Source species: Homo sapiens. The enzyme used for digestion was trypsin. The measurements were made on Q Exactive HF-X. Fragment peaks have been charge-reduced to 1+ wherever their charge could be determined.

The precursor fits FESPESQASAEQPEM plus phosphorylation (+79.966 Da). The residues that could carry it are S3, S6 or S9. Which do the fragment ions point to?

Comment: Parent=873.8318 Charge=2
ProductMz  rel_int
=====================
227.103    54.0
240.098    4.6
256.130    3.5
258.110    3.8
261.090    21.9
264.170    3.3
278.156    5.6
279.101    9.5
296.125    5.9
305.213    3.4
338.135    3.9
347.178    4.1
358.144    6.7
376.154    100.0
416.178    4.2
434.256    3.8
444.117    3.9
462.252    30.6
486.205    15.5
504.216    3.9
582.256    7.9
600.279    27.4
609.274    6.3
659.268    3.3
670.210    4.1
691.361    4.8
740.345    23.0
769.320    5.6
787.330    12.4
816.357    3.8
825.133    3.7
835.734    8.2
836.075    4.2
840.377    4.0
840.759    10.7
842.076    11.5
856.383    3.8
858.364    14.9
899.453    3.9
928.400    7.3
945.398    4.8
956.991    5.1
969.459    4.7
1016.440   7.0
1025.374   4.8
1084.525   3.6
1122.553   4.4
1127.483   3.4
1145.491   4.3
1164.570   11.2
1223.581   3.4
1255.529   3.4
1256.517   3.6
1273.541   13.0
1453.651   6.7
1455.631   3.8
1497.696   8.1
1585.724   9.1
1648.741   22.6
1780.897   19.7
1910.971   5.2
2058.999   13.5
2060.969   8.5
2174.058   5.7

S3 is the modified position, so the peptide reads FES(ph)PESQASAEQPEM. When tested against b3 at 444.117 and b5 at 670.210, the placement at S3 holds and the placement at S6 does not. Checked against b3 at 444.117 and b5 at 670.210: S3 fits, no fit for S9.

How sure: 98%
Annotated peaks: 279.101 is y2; 376.154 is y3; 504.216 is y4; 444.117 is b3; 670.210 is b5; 261.090 is y2-H2O; 358.144 is y3-H2O; 486.205 is y4-H2O; 659.268 is b6-H3PO4; 787.330 is b7-H3PO4; 858.364 is b8-H3PO4; 945.398 is b9-H3PO4; 1016.440 is b10-H3PO4; 1273.541 is b12-H3PO4; 416.178 is internal ESQA